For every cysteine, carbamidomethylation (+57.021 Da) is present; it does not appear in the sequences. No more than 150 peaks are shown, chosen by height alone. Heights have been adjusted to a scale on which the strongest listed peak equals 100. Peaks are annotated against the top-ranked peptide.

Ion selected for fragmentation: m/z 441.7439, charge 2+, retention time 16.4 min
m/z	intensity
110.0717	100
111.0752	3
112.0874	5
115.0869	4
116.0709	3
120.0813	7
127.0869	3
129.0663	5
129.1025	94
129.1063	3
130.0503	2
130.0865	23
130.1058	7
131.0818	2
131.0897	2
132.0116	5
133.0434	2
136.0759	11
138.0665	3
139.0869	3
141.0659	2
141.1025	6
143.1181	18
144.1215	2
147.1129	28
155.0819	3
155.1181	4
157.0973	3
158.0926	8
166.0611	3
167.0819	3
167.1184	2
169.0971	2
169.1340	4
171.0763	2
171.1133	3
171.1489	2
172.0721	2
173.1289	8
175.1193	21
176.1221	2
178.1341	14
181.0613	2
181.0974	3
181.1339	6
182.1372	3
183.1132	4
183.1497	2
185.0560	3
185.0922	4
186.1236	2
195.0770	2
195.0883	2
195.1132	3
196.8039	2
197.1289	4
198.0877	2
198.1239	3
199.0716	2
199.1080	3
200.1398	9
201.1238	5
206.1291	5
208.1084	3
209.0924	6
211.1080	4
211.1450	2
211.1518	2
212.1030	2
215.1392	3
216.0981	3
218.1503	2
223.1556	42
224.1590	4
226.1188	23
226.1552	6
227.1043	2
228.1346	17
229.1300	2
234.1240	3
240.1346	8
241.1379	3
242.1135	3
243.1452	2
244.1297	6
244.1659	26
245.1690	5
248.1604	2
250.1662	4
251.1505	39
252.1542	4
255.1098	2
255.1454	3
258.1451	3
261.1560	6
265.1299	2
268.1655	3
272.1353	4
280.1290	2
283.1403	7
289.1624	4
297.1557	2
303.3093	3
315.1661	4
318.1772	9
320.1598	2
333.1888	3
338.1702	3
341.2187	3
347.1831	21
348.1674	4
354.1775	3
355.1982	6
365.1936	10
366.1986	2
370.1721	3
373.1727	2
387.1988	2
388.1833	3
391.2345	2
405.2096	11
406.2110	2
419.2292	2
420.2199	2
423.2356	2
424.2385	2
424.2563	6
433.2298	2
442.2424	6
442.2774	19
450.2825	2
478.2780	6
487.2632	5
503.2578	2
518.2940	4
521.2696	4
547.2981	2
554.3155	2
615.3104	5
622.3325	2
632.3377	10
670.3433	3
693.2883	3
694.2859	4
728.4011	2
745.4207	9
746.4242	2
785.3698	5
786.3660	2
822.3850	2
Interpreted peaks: 147.11 is y1 | 261.16 is y2 | 318.18 is y3 | 405.21 is y4 | 518.29 is y5 | 632.34 is y6 | 745.42 is y7 | 251.15 is b2 | 365.19 is b3 | 478.28 is b4 | 622.33 is b6 | 129.10 is y1-H2O | 130.09 is y1-NH3 | 243.15 is y2-H2O | 244.13 is y2-NH3 | 387.20 is y4-H2O | 388.18 is y4-NH3 | 615.31 is y6-NH3 | 728.40 is y7-NH3 | 347.18 is b3-H2O | 348.17 is b3-NH3 | 547.30 is b5-H2O | 223.16 is a2 | 450.28 is a4 | 433.23 is precursor-NH3^2 | 240.13 is internal LSG-H2O | 258.15 is internal LSG | 297.16 is internal NLS-H2O | 315.17 is internal NLS | 341.22 is internal LNL | 110.07 is immonium H | 111.08 is immonium H isotope | 131.09 is y1-NH3 isotope | 224.16 is a2 isotope | 241.14 is internal LSG-H2O isotope | 252.15 is b2 isotope | 366.20 is b3 isotope | 406.21 is y4 isotope | 746.42 is y7 isotope
Putative peptide: HLNLSGNK
How sure: 99%
Could also be: none
PTMs: none
Chemical formula: C37H63N13O12
Theoretical neutral mass: 881.4719 Da
Matched intensity: 50%
Bonds covered: 7 of 7
Measured neutral mass: 881.473 Da
Order taken from the database: none

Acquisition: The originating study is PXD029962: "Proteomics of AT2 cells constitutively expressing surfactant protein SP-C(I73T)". organism=Mus musculus. Sample details: strain: C57BL/6J; material: isolated lung alveolar type 2 cells; genotype: wild type (WT/CreERT). The digestion used trypsin. MS2 spectra: HCD, acquired on Q Exactive HF.